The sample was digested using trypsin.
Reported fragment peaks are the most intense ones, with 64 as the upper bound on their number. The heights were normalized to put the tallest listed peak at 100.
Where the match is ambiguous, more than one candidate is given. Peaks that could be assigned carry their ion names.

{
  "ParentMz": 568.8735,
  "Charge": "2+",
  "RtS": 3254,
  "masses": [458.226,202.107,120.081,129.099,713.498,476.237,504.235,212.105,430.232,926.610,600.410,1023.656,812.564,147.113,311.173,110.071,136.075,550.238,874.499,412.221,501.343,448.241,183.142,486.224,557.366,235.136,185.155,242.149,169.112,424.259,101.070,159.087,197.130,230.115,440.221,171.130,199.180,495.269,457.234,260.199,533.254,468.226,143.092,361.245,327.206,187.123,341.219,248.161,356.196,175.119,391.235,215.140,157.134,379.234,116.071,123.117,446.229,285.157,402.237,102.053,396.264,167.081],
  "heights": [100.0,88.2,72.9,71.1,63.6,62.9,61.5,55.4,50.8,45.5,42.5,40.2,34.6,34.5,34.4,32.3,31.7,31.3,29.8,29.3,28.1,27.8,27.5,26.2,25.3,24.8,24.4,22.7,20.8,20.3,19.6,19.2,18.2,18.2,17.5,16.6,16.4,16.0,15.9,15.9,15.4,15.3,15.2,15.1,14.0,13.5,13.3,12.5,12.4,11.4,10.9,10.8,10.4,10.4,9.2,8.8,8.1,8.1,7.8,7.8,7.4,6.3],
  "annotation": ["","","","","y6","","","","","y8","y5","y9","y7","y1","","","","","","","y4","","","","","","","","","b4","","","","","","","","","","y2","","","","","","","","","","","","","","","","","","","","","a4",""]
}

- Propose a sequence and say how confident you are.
  - LPNVLVIQLK, probability 98%

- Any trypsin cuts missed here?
  Zero missed sites.

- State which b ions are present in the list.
  b4.